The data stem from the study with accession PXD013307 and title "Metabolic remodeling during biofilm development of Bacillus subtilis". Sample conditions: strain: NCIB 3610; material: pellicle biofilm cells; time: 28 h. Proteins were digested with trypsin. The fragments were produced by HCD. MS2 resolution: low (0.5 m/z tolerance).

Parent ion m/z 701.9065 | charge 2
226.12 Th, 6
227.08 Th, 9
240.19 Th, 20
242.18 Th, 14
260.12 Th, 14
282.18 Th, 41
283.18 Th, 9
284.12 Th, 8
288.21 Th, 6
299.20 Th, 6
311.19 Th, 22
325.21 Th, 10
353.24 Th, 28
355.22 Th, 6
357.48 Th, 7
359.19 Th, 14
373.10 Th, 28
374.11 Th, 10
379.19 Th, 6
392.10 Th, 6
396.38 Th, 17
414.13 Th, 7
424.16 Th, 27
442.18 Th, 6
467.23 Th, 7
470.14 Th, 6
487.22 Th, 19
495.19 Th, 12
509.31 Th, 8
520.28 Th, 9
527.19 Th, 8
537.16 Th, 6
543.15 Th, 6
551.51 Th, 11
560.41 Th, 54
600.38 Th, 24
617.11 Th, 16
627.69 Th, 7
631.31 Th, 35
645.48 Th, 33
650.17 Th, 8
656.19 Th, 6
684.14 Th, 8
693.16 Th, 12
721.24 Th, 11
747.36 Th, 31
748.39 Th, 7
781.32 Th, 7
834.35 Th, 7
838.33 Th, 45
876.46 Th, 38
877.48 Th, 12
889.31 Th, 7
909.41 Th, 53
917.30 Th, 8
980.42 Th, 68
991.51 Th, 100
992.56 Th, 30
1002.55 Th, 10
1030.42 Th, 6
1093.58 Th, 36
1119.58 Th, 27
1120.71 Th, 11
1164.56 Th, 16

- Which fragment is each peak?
  * 288.21 = y2
* 359.19 = y3
* 487.22 = y4
* 600.38 = y5
* 747.36 = y6
* 876.46 = y7
* 991.51 = y8
* 1119.58 = y9
* 560.41 = y9++
* 617.11 = y10++
* 645.48 = y11++
* 284.12 = b3
* 527.19 = b5
* 656.19 = b6
* 551.51 = y9-H2O++
* 509.31 = b5-H2O
* 693.16 = precursor-H2O++
* 748.39 = y6 isotope
* 877.48 = y7 isotope
* 992.56 = y8 isotope
* 1120.71 = y9 isotope

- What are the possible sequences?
  #1 IGLKDEFLQAIR	very strong

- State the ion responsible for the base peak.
  Identity of m/z 991.51: y8 - the last 8 residues (DEFLQAIR), charge 1+.